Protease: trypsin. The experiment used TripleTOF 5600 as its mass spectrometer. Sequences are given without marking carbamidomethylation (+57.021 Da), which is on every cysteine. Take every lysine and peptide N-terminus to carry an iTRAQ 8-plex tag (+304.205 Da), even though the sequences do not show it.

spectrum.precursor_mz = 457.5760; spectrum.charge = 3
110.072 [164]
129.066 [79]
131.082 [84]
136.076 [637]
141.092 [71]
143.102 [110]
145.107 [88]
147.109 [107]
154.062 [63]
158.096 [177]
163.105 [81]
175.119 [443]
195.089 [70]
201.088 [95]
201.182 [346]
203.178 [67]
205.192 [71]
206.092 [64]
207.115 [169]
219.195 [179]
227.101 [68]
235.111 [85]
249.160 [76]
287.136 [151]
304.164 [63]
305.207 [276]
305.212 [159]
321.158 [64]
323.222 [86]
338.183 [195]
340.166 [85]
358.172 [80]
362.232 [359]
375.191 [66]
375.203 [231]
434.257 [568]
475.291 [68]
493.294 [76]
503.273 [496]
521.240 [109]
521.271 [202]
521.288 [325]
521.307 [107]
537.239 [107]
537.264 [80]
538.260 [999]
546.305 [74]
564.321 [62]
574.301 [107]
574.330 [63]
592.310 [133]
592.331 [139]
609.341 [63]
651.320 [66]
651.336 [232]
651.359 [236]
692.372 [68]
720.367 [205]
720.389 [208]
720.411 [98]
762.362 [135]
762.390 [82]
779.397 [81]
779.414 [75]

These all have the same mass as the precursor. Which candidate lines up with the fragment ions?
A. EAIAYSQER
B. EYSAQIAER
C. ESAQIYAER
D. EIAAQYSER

Best fit: C
Matching b and y ions: 3 for A, 4 for B, 10 for C and 3 for D.

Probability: 0.99
Annotated peaks:
imm(Y) 136.08
y(1) 175.12
int. AE 201.09
y(2)-NH3 287.14
y(2) 304.16
tag ion 305.21
y(3)-NH3 358.17
y(3) 375.20
b(1) 434.26
a(2) 493.29
b(2)-H2O 503.27
y(4)-NH3 521.24
b(2) 521.29
y(4) 538.26
a(3) 564.32
b(3) 592.33
y(5) 651.34
b(4) 720.39
y(6)-NH3 762.39
y(6) 779.40